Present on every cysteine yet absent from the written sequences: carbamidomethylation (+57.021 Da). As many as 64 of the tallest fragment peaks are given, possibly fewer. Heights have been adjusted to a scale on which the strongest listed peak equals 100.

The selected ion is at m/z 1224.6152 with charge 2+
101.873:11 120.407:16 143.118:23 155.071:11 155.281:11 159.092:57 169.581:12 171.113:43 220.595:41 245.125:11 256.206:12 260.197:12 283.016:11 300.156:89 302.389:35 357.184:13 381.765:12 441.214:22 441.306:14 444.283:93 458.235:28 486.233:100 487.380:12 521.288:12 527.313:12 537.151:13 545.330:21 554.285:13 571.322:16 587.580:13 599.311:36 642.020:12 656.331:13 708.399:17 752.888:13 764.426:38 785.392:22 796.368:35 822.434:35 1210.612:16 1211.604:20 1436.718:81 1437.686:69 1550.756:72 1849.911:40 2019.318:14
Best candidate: unidentified
Observed mass: 2447.216 Da

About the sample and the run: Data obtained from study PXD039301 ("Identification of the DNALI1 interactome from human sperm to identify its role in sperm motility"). This one is from Homo sapiens. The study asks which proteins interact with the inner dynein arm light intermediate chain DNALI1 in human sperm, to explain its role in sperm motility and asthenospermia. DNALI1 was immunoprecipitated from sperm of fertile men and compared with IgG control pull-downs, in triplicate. Experimental condition: material: sperm; treatment: anti-DNALI1 immunoprecipitation; extract: immunoprecipitate, in-gel digest. Protein digestion was performed with trypsin. The mass spectrometer used for acquisition was Orbitrap Fusion. Note that fragments of known charge are reported as if singly charged.